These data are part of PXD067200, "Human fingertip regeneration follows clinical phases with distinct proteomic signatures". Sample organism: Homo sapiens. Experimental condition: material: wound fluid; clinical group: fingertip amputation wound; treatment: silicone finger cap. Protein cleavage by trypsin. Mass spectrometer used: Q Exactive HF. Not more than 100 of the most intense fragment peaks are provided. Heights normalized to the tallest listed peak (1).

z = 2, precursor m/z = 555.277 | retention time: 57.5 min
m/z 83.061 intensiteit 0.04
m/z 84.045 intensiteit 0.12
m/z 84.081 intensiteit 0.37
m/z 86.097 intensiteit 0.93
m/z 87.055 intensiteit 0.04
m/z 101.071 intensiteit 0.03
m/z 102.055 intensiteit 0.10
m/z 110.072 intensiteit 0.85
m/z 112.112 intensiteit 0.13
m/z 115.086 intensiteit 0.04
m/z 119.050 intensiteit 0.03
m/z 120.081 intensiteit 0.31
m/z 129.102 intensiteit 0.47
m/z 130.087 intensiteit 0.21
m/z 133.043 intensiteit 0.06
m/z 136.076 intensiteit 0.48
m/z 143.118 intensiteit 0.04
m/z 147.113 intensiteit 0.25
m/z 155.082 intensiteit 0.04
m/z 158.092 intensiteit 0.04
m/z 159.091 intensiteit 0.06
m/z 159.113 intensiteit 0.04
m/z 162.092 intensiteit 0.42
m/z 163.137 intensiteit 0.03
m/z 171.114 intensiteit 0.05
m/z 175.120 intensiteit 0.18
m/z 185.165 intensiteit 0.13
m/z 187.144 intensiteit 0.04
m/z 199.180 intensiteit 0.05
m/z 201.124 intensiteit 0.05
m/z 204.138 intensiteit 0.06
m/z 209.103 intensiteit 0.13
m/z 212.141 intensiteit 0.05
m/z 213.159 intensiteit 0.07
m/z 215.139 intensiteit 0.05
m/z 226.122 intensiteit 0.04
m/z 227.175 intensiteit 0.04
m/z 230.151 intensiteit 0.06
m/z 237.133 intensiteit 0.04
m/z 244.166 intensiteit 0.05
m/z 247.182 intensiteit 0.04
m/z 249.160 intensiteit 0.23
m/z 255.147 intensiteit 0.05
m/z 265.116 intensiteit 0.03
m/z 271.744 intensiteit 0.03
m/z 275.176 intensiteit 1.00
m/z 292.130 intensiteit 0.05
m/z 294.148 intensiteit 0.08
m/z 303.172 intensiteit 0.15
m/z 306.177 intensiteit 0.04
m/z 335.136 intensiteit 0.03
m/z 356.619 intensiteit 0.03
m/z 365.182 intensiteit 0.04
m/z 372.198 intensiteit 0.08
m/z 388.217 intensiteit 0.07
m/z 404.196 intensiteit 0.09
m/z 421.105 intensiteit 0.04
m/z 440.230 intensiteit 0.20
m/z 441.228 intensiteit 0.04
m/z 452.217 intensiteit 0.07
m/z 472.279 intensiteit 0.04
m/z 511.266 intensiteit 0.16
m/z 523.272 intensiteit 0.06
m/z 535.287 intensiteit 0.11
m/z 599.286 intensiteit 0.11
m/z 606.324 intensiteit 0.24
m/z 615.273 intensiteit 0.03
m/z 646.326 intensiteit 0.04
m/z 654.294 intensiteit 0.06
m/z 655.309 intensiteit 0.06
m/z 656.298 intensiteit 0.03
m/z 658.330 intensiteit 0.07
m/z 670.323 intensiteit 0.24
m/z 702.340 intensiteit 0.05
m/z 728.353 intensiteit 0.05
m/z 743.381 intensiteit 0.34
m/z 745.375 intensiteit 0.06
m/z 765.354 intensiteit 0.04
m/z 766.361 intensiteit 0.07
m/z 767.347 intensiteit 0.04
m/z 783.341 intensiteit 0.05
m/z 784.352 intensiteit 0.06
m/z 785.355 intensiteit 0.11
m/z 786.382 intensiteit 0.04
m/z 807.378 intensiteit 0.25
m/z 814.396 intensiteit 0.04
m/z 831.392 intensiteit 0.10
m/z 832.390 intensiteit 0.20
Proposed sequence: [Delta:H(2)C(2)]-LYHAFSAM[Oxidation]K, probability 0.85
Modified residues: an acetaldehyde adduct on the N-terminus and oxidation on M8
Monoisotopic mass: 1108.5376 Da
Backbone bonds with an ion: 7 of 8
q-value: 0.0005
From protein: Plasma protease C1 inhibitor (SERPING1, P05155)
Location: 153-161
Stretches of unproven order: L1-Y2
Annotation: 147.113 y1, 294.148 y2, 365.182 y3, 452.217 y4, 599.286 y5, 670.323 y6, 807.378 y7, 404.196 y7++, 303.172 b2, 440.230 b3, 511.266 b4, 658.330 b5, 745.375 b6, 129.102 y1-H2O, 130.087 y1-NH3, 230.151 y2-CH4SO, 388.217 y4-CH4SO, 535.287 y5-CH4SO, 606.324 y6-CH4SO, 743.381 y7-CH4SO, 372.198 y7-CH4SO++, 112.112 a1, 275.176 a2, 209.103 internal-HA, 84.081 imm K-NH3, 86.097 imm L/I, 110.072 imm H, 120.081 imm F, 136.076 imm Y